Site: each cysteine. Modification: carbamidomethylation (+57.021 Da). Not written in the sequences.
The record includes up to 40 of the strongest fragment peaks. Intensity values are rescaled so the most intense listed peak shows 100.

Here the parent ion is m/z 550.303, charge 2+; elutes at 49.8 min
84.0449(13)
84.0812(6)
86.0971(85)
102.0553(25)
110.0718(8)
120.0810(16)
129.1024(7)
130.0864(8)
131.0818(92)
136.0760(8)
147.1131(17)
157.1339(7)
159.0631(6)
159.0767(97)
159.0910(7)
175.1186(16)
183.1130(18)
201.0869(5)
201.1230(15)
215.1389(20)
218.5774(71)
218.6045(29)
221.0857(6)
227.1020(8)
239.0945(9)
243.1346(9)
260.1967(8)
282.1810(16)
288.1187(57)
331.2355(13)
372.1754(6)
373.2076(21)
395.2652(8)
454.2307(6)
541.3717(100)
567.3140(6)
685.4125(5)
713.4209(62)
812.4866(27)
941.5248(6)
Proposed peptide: SAEVGDPLALK (confident, 99%)
Modified residues: none; Share of listed intensity explained: 69%; Bond coverage: 7 of 10; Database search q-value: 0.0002; Source protein: GH22837p (neo, Q9VAG2); Protein positions: 516-526; Organism: Drosophila melanogaster
Assigned peaks:
- 84.0449: immonium E-H2O
- 84.0812: immonium K-NH3
- 86.0971: immonium L/I
- 102.0553: immonium E
- 129.1024: y(1)-H2O
- 130.0864: y(1)-NH3
- 131.0818: a(2)
- 147.1131: y(1)
- 159.0767: b(2)
- 201.0869: internal AE
- 260.1967: y(2)
- 282.1810: internal PLA
- 288.1187: b(3)
- 331.2355: y(3)
- 395.2652: internal PLAL
- 541.3717: y(5)
- 713.4209: y(7)
- 812.4866: y(8)
- 941.5248: y(9)

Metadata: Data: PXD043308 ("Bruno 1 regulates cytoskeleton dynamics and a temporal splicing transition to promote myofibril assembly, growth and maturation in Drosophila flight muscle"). The origin of the sample is Drosophila melanogaster. Sample details: material: flight muscle. The proteins had been digested by trypsin. Fragment spectra were generated by HCD and measured on Q Exactive HF.